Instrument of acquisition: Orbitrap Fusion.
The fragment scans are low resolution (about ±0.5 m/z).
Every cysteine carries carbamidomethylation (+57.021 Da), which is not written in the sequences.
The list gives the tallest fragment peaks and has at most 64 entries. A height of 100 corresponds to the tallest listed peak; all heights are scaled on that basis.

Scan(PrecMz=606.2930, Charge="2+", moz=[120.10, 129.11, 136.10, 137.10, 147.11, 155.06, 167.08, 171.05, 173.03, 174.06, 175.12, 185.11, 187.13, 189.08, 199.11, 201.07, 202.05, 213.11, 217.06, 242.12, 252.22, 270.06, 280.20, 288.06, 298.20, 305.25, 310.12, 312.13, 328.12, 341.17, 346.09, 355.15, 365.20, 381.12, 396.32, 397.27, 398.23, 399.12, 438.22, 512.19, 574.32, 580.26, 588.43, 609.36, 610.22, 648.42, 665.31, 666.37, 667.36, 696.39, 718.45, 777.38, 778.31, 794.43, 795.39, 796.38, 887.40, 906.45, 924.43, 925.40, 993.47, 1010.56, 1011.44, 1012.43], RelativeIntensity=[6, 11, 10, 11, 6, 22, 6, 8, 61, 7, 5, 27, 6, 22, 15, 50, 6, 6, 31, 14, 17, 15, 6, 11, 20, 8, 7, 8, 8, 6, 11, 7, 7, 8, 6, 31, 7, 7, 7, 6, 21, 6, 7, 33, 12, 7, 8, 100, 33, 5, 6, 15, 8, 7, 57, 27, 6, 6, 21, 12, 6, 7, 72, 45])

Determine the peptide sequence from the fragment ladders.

The precursor sits at m/z 606.2930 with charge 2+, so the neutral mass is 1210.571 Da.

Series: y; read from: C-terminus; start: water plus a proton (19.018):
y? 185.11: +166.09 = a stretch of undetermined residues
y? 298.20: +113.09 = L/I
y? 397.27: +99.07 = V
y? 512.19: +114.92 = D
y? 609.36: +97.17 = P
y? 666.37: +57.01 = G
y? 795.39: +129.02 = E
y? 924.43: +129.04 = E
y? 1011.44: +87.01 = S
From the end of the y ladder to the whole peptide (MH+): 200.14 = a gap that could be A + E, or L/I + S, or T + V

b ions in order from the N-terminus, measured from a proton (1.007):
b2 201.07: +200.06 = a gap that could be A + E, or L/I + S, or T + V
b3 288.06: +86.99 = S

Result: <200.06>SEEGPDVL<166.09>, incomplete where a mass is shown. I and L are not distinguished.

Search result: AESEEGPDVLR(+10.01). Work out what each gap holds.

- AE: calculated 200.080, observed 200.06
- R(+10.01): calculated 166.109, observed 166.09
Calculated mass 1210.571 Da; observed 1210.571 Da.

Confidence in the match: secure
Ion assignments: [(167.08, "y1-H2O"), (173.03, "a2"), (185.11, "y1"), (201.07, "b2"), (270.06, "b3-H2O"), (280.20, "y2-H2O"), (288.06, "b3"), (298.20, "y2"), (305.25, "y5²⁺"), (397.27, "y3"), (399.12, "b4-H2O"), (512.19, "y4"), (609.36, "y5"), (610.22, "y5 M+1"), (648.42, "y6-H2O"), (666.37, "y6"), (667.36, "y6 M+1"), (777.38, "y7-H2O"), (795.39, "y7"), (796.38, "y7 M+1"), (906.45, "y8-H2O"), (924.43, "y8"), (925.40, "y8 M+1"), (993.47, "y9-H2O"), (1011.44, "y9"), (1012.43, "y9 M+1")]